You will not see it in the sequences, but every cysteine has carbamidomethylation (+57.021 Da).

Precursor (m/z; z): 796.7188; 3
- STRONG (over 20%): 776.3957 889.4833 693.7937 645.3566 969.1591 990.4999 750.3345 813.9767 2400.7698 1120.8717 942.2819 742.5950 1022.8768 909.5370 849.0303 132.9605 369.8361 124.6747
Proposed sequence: DMKHSAEIQACDLLMEIDRL
Confidence in the match: 60%
Neutral mass: 2387.135 Da
Fragment annotation:
y(6)	776.3957
y(7)	889.4833
b(12)²⁺	693.7937
y(5)	645.3566
b(13)²⁺	750.3345

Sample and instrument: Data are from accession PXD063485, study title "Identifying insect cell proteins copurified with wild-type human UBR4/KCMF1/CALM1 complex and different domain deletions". Sample source (organism): Trichoplusia ni. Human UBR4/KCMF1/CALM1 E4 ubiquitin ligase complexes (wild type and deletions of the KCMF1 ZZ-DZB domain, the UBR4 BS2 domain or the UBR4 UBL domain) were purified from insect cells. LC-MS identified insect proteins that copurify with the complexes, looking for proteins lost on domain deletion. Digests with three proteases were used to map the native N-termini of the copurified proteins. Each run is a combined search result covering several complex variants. Sample details: strain: High Five cells; material: purified recombinant human UBR4/KCMF1/CALM1 complex with copurified insect proteins; extract: HisTrap affinity and size-exclusion purification. Proteins were digested with Asp-N. MS/MS on Orbitrap Exploris 480, fragmentation by HCD.